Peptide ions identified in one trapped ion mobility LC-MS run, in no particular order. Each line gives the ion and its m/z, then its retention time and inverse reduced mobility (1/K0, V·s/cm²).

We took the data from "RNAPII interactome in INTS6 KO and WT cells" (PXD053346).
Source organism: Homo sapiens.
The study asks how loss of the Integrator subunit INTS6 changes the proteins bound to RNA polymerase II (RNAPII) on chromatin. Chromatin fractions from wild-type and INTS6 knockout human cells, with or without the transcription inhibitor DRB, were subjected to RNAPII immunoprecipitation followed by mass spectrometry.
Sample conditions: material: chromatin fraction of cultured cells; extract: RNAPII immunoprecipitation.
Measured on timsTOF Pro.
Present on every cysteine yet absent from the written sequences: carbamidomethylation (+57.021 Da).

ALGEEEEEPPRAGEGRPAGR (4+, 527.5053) RT 10.4 min; 1/K0 = 0.824
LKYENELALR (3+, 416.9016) RT 19.0 min; 1/K0 = 0.767
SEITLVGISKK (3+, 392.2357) RT 19.4 min; 1/K0 = 0.704
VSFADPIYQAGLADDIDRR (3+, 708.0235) RT 31.6 min; 1/K0 = 0.983
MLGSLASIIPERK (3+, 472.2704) RT 29.4 min; 1/K0 = 0.802
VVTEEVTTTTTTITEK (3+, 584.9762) RT 19.4 min; 1/K0 = 0.861
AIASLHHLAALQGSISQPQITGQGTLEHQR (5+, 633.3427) RT 25.0 min; 1/K0 = 0.904
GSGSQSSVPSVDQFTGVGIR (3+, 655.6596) RT 28.7 min; 1/K0 = 0.861
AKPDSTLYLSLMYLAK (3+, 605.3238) RT 38.4 min; 1/K0 = 0.865
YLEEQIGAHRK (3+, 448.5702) RT 10.3 min; 1/K0 = 0.717
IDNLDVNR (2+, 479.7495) RT 13.6 min; 1/K0 = 0.804
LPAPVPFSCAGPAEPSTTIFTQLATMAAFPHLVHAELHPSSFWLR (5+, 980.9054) RT 42.2 min; 1/K0 = 1.092
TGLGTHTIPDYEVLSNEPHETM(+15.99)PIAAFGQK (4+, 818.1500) RT 29.1 min; 1/K0 = 1.017
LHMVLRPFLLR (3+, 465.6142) RT 29.6 min; 1/K0 = 0.790
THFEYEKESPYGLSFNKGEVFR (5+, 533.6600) RT 24.5 min; 1/K0 = 0.860
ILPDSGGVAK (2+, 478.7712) RT 13.1 min; 1/K0 = 0.788
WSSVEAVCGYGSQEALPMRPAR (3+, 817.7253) RT 26.1 min; 1/K0 = 0.996
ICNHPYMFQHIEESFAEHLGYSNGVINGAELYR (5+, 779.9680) RT 37.6 min; 1/K0 = 0.989
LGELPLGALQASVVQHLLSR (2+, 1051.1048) RT 42.7 min; 1/K0 = 1.326
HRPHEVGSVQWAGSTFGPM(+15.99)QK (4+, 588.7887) RT 17.4 min; 1/K0 = 0.891
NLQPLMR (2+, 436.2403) RT 18.3 min; 1/K0 = 0.779
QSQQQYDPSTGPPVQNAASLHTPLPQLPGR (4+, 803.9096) RT 28.1 min; 1/K0 = 1.010
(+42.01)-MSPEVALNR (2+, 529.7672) RT 27.0 min; 1/K0 = 0.858
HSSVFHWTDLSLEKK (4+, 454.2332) RT 23.2 min; 1/K0 = 0.769
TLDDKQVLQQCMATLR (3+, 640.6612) RT 26.0 min; 1/K0 = 0.815
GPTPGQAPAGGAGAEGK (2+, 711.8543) RT 8.6 min; 1/K0 = 0.920
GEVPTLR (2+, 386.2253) RT 22.1 min; 1/K0 = 0.740
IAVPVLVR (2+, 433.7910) RT 28.2 min; 1/K0 = 0.777
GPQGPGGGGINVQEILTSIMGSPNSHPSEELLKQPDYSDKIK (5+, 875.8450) RT 42.1 min; 1/K0 = 1.023
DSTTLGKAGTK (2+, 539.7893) RT 17.2 min; 1/K0 = 0.837
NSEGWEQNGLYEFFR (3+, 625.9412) RT 38.9 min; 1/K0 = 0.837
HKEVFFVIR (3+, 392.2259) RT 20.8 min; 1/K0 = 0.748
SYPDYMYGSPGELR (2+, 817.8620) RT 25.4 min; 1/K0 = 0.985
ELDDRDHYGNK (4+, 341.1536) RT 6.6 min; 1/K0 = 0.684
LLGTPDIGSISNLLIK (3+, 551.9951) RT 42.5 min; 1/K0 = 0.859
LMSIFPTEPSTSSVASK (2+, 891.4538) RT 31.0 min; 1/K0 = 1.121
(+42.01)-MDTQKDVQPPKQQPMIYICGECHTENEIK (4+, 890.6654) RT 24.1 min; 1/K0 = 1.037
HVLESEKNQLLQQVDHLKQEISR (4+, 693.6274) RT 30.5 min; 1/K0 = 0.876
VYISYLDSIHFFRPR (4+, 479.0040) RT 33.7 min; 1/K0 = 0.773
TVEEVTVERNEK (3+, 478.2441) RT 10.1 min; 1/K0 = 0.780
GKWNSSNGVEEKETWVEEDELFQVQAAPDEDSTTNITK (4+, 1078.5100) RT 30.2 min; 1/K0 = 0.953
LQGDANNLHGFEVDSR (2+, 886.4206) RT 19.0 min; 1/K0 = 1.041
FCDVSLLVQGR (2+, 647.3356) RT 28.9 min; 1/K0 = 0.944
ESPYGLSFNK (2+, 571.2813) RT 22.3 min; 1/K0 = 0.879
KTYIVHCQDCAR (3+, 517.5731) RT 7.6 min; 1/K0 = 0.807
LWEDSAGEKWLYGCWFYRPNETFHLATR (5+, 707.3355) RT 37.8 min; 1/K0 = 0.938
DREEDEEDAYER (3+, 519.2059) RT 9.8 min; 1/K0 = 0.757
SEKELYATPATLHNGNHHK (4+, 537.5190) RT 9.5 min; 1/K0 = 0.788
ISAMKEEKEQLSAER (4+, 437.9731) RT 11.5 min; 1/K0 = 0.767
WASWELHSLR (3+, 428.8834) RT 25.3 min; 1/K0 = 0.760
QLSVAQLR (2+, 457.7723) RT 20.0 min; 1/K0 = 0.791
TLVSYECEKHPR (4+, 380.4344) RT 10.4 min; 1/K0 = 0.699
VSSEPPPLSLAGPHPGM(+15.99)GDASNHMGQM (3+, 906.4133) RT 25.4 min; 1/K0 = 0.959
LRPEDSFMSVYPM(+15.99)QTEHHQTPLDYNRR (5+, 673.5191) RT 22.3 min; 1/K0 = 0.903
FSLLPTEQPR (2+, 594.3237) RT 28.5 min; 1/K0 = 0.883
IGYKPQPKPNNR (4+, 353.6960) RT 6.6 min; 1/K0 = 0.710
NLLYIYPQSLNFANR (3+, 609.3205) RT 38.0 min; 1/K0 = 0.856
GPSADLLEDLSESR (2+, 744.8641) RT 32.3 min; 1/K0 = 0.998